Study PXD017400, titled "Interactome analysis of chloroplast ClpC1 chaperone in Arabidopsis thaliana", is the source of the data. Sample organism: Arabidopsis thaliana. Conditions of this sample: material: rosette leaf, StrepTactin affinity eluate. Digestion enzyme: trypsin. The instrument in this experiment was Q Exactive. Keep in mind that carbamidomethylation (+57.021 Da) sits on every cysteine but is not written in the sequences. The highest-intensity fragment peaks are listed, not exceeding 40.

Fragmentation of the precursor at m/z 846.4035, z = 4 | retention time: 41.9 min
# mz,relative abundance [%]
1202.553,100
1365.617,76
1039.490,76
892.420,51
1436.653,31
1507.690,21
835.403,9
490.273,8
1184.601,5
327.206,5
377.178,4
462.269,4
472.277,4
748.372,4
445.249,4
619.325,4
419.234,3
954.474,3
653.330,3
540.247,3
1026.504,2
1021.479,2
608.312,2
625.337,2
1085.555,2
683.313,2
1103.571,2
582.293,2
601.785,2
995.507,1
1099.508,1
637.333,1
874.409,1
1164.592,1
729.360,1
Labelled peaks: b(4) = 327.21; int LAAY = 419.23; int AMIR = 472.28; b(5) = 490.27; a(6) = 625.34; b(6) = 653.33; b(11) = 1202.55
Top candidate: ALAAYYFGSEEAMIRLDMSEFMERHTVSK, probability 60%; else none of these, probability 40%